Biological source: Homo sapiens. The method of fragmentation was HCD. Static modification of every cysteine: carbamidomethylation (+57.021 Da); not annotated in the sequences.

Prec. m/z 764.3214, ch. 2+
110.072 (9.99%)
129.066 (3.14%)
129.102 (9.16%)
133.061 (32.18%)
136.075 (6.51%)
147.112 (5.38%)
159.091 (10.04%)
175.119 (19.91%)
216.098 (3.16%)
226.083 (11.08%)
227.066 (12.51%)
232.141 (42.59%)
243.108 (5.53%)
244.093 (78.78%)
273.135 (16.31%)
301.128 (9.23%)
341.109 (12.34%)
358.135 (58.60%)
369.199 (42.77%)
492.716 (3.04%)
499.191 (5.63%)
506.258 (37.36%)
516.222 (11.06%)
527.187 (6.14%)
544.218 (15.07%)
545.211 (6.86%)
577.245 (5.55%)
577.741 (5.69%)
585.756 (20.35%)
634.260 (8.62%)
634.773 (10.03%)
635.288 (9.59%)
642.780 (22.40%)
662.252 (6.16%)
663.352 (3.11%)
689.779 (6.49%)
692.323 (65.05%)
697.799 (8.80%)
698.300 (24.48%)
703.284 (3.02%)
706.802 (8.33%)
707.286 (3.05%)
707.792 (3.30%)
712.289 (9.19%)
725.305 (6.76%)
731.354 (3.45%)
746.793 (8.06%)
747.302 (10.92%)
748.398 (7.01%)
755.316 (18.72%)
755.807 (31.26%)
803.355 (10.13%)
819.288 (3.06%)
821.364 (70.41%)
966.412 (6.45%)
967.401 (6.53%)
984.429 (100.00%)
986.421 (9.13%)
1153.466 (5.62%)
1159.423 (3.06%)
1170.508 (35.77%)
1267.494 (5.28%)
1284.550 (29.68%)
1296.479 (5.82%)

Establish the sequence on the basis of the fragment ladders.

For precursor m/z 764.3214 and charge 2+: neutral mass 1526.628 Da.

y-ion series, C-terminus onward, starting at 19.018 (water plus a proton):
y1 175.119: +156.101 = R
y2 232.141: +57.022 = G
y3 369.199: +137.058 = H
y4 506.258: +137.059 = H
y 692.323: +186.065 = tentatively W, or A + D, or E + G, order unknown
y 821.364: +129.041 = E
y 984.429: +163.065 = Y
y 1170.508: +186.079 = W
y 1284.550: +114.042 = N
Subtract the last y ion from the whole peptide (MH+): 243.09 = tentatively D + Q, or E + N, or G + W, order unknown

Reading the b ions from the N-terminus, with a proton (1.007) as the start:
b2 244.093: +243.086 = tentatively D + Q, or E + N, or G + W, order unknown
b3 358.135: +114.042 = N
b4 544.218: +186.083 = W

Partial sequence: <gap 243.086>NWYE<gap 186.065>HHGR.

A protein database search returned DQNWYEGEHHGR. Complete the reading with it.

DQ weighs 243.086, for the gap of 243.086.
GE weighs 186.064, for the gap of 186.065.
The whole peptide comes to 1526.629 Da, against 1526.628 measured.

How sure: firm, 99%
Annotation: [(110.072, "immonium H"), (136.075, "immonium Y"), (159.091, "immonium W"), (175.119, "y1"), (216.098, "a2"), (226.083, "b2-H2O"), (227.066, "b2-NH3"), (232.141, "y2"), (243.108, "internal QN"), (244.093, "b2"), (273.135, "internal NW-CO"), (301.128, "internal NW"), (341.109, "b3-NH3"), (358.135, "b3"), (369.199, "y3"), (492.716, "y8++"), (506.258, "y4"), (516.222, "a4"), (527.187, "b4-NH3"), (544.218, "b4"), (577.245, "y9-NH3++"), (577.741, "y9-NH3++ isotope"), (585.756, "y9++"), (634.260, "y10-NH3++"), (642.780, "y10++"), (692.323, "y6"), (697.799, "y11-H2O++"), (698.300, "y11-NH3++"), (706.802, "y11++"), (755.316, "parent-H2O++"), (755.807, "parent-NH3++"), (803.355, "y7-H2O"), (819.288, "b6-NH3"), (821.364, "y7"), (966.412, "y8-H2O"), (967.401, "y8-NH3"), (984.429, "y8"), (1170.508, "y9"), (1284.550, "y10")]